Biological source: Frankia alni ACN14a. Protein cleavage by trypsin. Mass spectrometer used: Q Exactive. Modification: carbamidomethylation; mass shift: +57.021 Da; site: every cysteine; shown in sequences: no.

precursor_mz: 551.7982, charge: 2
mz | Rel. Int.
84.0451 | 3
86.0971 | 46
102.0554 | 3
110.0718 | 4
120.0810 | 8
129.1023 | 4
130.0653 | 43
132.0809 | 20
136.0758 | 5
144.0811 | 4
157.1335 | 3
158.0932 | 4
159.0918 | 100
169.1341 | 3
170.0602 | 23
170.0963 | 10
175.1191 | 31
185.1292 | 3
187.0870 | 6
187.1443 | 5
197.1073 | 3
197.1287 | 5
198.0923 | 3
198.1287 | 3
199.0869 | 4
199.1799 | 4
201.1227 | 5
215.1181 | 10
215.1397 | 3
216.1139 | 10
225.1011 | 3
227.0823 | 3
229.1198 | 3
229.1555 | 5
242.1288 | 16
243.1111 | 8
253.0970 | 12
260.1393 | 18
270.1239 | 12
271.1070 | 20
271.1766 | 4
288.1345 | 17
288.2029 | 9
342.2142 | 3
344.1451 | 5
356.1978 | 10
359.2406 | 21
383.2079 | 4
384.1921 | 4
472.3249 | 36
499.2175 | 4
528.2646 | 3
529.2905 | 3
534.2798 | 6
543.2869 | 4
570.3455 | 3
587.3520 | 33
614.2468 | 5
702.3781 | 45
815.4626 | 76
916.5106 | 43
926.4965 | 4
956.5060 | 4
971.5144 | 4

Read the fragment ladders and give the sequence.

Neutral mass 1101.582 Da (precursor m/z 551.7982, 2+).

Beginning at water plus a proton (19.018), read the y ions from the C-terminus:
y1 175.1191: +156.1013 = R
y2 288.2029: +113.0838 = L/I
y3 359.2406: +71.0377 = A
y4 472.3249: +113.0843 = L/I
y5 587.3520: +115.0271 = D
y6 702.3781: +115.0261 = D
y7 815.4626: +113.0845 = L/I
y8 916.5106: +101.0480 = T
From the last y ion to the whole peptide (MH+): 186.08 = W

Matched to WTLDDLALR, 1101.582 Da calc. The masses do not tell L from I, so that choice is not read from the ladders.

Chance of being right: 99%
Ions assigned:
ion	m/z
Imm-W	159.0918
y7	815.4626
Imm-L/I	86.0971
y6	702.3781
y8	916.5106
y4	472.3249
y5	587.3520
y1	175.1191
y3	359.2406
a2	260.1393
b2	288.1345
b2-H2O	270.1239
y2	288.2029
TL-CO internal	187.1443
LDD internal	344.1451
TL-H2O internal	197.1287
LD-CO internal	201.1227
prec-NH3^2+	543.2869
b3-H2O	383.2079
y1-NH3	158.0932
y2-NH3	271.1766
LA-CO internal	157.1335
LD internal	229.1198
y3-NH3	342.2142
LA internal	185.1292
TL internal	215.1397